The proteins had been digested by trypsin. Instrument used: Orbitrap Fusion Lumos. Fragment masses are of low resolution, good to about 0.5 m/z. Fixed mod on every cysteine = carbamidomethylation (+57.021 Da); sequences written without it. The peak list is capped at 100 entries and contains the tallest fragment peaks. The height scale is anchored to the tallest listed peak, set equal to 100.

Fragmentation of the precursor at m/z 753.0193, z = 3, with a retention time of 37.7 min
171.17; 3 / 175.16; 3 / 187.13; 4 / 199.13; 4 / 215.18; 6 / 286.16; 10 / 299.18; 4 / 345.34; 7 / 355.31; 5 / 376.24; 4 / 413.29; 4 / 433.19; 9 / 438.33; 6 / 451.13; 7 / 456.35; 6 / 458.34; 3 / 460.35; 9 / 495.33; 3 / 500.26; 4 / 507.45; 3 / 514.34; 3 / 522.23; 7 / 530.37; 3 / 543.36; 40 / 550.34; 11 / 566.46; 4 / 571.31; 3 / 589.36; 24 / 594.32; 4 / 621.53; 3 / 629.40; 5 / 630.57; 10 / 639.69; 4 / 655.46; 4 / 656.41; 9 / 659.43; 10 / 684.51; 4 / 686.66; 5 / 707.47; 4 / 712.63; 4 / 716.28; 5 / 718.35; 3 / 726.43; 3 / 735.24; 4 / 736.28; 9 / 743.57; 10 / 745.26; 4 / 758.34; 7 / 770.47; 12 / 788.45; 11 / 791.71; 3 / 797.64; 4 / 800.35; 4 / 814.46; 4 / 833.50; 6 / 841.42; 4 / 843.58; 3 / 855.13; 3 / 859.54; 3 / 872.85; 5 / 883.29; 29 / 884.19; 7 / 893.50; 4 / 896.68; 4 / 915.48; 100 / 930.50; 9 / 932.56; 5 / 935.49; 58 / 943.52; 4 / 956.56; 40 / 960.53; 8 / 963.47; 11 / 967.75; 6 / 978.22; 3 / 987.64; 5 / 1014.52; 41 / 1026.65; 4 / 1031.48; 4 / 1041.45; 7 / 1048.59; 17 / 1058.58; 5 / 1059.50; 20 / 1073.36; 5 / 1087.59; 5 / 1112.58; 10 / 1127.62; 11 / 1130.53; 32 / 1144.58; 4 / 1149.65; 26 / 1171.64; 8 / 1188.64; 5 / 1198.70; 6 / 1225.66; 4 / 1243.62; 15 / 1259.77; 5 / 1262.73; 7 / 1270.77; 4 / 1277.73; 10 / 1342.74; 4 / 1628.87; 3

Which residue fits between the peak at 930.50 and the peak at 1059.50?
gap=129.00; residue=glutamate (E); residue mass=129.04

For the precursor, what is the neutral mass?
Subtract 1.00728 from the m/z and multiply the result by 3: 2256.036 Da.

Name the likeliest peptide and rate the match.
AVTDLEEGDEALVYYEDVAR, very strong, 99%

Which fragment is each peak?
  171.17 b2
  175.16 y1
  345.34 y3
  458.34 y7^2
  460.35 y4
  500.26 b5
  530.37 b10^2
  571.31 y5-H2O
  589.36 y5
  629.40 b6
  758.34 b7
  915.48 y7
  930.50 b9
  935.49 y16^2
  956.56 b17^2
  1014.52 y8
  1041.45 b10-H2O
  1059.50 b10
  1112.58 b11-H2O
  1127.62 y9
  1130.53 b11
  1198.70 y10
  1243.62 b12
  1342.74 b13
  1628.87 y14